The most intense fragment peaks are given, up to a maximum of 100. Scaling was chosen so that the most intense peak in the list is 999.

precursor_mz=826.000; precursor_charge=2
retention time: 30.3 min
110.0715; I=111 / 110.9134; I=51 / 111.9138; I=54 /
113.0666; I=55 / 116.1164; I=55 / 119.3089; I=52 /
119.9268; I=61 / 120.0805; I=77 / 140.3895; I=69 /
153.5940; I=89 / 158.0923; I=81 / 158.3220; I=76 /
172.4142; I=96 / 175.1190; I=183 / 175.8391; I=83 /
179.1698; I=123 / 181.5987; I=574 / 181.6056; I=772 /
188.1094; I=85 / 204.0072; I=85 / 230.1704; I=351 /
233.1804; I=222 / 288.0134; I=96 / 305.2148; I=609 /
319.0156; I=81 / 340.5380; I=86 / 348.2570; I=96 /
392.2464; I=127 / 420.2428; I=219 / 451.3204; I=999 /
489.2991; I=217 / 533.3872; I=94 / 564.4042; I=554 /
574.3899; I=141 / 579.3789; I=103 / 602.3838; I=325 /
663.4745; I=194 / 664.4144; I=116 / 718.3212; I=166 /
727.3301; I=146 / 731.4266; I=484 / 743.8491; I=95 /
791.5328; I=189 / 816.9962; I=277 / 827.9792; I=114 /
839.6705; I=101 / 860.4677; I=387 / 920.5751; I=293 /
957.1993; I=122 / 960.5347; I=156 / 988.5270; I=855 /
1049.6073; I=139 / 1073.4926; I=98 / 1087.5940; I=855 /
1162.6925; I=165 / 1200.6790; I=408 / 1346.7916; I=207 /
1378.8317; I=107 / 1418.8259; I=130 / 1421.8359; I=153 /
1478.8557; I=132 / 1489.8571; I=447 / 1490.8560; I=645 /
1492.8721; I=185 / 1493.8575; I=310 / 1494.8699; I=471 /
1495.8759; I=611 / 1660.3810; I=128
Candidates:
- [+304.2071]-PSLEEQVIK[+304.2071] 0.99
PTMs: a TMTpro tag on the N-terminus and a TMTpro tag on K9
Formula: C62[13C]14H129N13[15N]4O22
Monoisotopic mass: 1649.9849 Da
Intensity explained: 45%
Backbone bonds with an ion: 7 of 8
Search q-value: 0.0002
Organism: Mus musculus
Observed mass: 1649.985 Da
Residues the ladder does not order: P1-S2
Matched peaks: whole tag 305.2148 | y1 451.3204 | b2 489.2991 | y2 564.4042 | a3 574.3899 | b3 602.3838 | y3 663.4745 | b4 731.4266 | y4 791.5328 | p-H2O^2 816.9962 | b5 860.4677 | y5 920.5751 | a6 960.5347 | b6 988.5270 | y6 1049.6073 | b7 1087.5940 | y7 1162.6925 | b8 1200.6790

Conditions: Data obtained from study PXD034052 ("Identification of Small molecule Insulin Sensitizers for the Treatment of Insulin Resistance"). In terms of species, the sample is from Mus musculus. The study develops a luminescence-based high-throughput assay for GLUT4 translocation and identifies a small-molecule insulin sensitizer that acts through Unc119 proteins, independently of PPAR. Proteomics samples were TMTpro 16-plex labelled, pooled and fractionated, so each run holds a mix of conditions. Sample details: multiplex: pooled TMTpro-16plex channels of mixed experimental conditions. Digestion of the proteins employed trypsin. Mass spectrometer: Orbitrap Eclipse. Fragmentation method: HCD.